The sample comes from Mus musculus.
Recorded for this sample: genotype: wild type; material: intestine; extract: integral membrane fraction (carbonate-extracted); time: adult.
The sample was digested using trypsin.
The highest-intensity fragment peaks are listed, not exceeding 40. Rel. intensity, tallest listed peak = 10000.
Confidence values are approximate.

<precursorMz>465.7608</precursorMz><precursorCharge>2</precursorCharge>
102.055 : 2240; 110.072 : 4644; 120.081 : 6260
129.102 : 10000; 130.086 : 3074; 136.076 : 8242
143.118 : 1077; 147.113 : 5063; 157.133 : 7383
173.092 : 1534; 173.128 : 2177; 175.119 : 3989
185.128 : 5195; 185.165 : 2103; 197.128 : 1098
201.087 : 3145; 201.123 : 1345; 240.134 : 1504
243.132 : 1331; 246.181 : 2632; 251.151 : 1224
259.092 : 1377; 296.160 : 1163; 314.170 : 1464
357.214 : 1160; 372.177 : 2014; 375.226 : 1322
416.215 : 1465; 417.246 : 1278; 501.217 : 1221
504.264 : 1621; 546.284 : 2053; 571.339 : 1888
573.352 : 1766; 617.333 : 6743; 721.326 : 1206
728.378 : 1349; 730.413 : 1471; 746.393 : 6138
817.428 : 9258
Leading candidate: IAEIET[Formyl]VK (90%)
Mods: formylation on T6; Elemental formula: C41H71N9O15; Monoisotopic mass: 929.5070 Da; Backbone bonds with an ion: 7 of 7; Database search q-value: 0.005; Protein's organism: Mus musculus; Measured neutral mass: 929.507 Da; Stretches of unproven order: none
Explained peaks:
102.055 : 2240 <Imm-E>; 110.072 : 4644 <none>; 120.081 : 6260 <none>
129.102 : 10000 <y_1-H2O>; 130.086 : 3074 <y_1-NH3>; 136.076 : 8242 <none>
143.118 : 1077 <none>; 147.113 : 5063 <y_1>; 157.133 : 7383 <a_2>
173.092 : 1534 <none>; 173.128 : 2177 <none>; 175.119 : 3989 <none>
185.128 : 5195 <b_2>; 185.165 : 2103 <none>; 197.128 : 1098 <none>
201.087 : 3145 <none>; 201.123 : 1345 <none>; 240.134 : 1504 <none>
243.132 : 1331 <none>; 246.181 : 2632 <y_2>; 251.151 : 1224 <none>
259.092 : 1377 <none>; 296.160 : 1163 <b_3-H2O>; 314.170 : 1464 <b_3>
357.214 : 1160 <y_3-H2O>; 372.177 : 2014 <internal EIE>; 375.226 : 1322 <y_3>
416.215 : 1465 <none>; 417.246 : 1278 <none>; 501.217 : 1221 <internal EIET[Formyl]>
504.264 : 1621 <y_4>; 546.284 : 2053 <none>; 571.339 : 1888 <none>
573.352 : 1766 <none>; 617.333 : 6743 <none>; 721.326 : 1206 <none>
728.378 : 1349 <y_6-H2O>; 730.413 : 1471 <none>; 746.393 : 6138 <y_6>
817.428 : 9258 <y_7>